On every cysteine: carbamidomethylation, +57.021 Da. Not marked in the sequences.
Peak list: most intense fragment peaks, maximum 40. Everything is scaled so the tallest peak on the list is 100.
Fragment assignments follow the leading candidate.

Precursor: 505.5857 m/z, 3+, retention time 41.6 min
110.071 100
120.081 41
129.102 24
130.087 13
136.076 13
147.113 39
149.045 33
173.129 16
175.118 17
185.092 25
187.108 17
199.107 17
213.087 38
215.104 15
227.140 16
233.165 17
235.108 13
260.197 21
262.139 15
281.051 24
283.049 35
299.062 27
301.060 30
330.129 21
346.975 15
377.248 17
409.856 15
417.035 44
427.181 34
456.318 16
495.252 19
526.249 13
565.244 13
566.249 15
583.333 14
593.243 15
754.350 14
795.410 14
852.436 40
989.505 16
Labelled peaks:
* 110.071 = imm. H
* 129.102 = y1-H2O
* 130.087 = y1-NH3
* 147.113 = y1
* 185.092 = a2
* 187.108 = internal DV-CO
* 213.087 = b2
* 215.104 = internal DV
* 260.197 = y2
* 330.129 = internal DVD
* 427.181 = b4
* 495.252 = y8^2+
* 526.249 = b5
* 583.333 = y4
* 795.410 = y6
* 852.436 = y7
* 989.505 = y8
Sequence: PDVDVHGPDWHLK (0.99)
Calculated mass: 1513.7314 Da; Intensity explained: 49%; Cleavages seen: 8 of 12; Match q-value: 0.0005; Termini: one end was not made by the enzyme

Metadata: The sample originates from Bos taurus. Sample conditions: strain: Holstein; material: rumen epithelium. Digested with trypsin. Instrument: Q Exactive HF, HCD.